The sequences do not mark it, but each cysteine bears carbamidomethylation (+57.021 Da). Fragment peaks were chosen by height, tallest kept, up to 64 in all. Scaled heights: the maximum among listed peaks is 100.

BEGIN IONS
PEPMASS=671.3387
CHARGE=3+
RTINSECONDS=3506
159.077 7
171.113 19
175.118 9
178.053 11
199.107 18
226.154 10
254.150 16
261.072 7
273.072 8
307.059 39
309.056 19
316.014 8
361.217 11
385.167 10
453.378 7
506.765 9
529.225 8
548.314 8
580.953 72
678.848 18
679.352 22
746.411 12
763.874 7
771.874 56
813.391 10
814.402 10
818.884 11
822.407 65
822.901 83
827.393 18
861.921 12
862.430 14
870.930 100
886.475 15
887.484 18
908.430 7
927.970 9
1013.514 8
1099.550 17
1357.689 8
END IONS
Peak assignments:
175.118  y1 +R
361.217  y3 +SV
746.411  y6 +EQK
506.765  y8^2 +HE
1099.550  y9 +S
678.848  y12^2 +GSI
771.874  y14^2 +GE
822.407  y15^2 +T
870.930  y16^2 +P
580.953  y16^3
159.077  b2 +AS
813.391  y15-H2O^2
861.921  y16-H2O^2
862.430  y16-NH3^2
254.150  b3-H2O
171.113  internal PT-CO
199.107  internal PT
529.225  internal PTGEGS
679.352  y12^2 13C
822.901  y15^2 13C
Assignment: ASLPTGEGSISHEEQKSVR
Match confidence: very strong, 99%
Mods: none; Chemical formula: C83H138N26O32; Precursor mass error: -1.4 ppm; Bonds covered: 10 of 18; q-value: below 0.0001; Source protein: MICOS complex subunit MIC25 (CHCHD6, Q9BRQ6); Location: 118-136; Taxon: Homo sapiens

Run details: Species listed for the study: Homo sapiens and Mus musculus. The peptides result from digestion with trypsin. Run on Q Exactive.